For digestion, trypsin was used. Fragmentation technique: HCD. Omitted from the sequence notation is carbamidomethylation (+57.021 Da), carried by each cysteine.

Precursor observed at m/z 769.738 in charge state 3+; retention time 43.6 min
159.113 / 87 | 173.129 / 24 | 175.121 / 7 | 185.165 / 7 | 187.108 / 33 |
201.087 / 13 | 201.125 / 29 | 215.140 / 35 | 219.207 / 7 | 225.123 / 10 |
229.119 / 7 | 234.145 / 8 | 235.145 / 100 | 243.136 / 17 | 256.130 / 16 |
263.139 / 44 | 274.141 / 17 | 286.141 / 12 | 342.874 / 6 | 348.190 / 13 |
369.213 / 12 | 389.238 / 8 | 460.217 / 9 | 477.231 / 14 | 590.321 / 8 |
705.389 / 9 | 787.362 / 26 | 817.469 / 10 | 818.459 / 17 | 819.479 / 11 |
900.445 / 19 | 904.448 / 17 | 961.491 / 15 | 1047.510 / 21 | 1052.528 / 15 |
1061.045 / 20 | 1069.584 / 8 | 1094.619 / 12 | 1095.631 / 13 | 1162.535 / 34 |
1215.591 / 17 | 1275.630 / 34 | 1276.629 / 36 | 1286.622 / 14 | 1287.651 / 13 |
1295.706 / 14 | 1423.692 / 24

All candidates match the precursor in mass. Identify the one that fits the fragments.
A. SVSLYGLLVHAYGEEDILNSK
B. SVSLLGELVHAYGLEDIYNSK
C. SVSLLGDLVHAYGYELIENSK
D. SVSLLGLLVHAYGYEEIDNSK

Answer C: SVSLLGDLVHAYGYELIENSK. b and y ions with a match: 6 for A, 7 for B, 12 for C and 6 for D.

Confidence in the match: very high, 99%
Annotated peaks:
  159.113 a2
  187.108 b2
  234.145 y2
  256.130 b3-H2O
  274.141 b3
  286.141 internal LGD
  348.190 y3
  369.213 b4-H2O
  477.231 y4
  590.321 y5
  904.448 y16++
  1052.528 y9
  1061.045 y19++
  1215.591 y10
  1286.622 y11
  1423.692 y12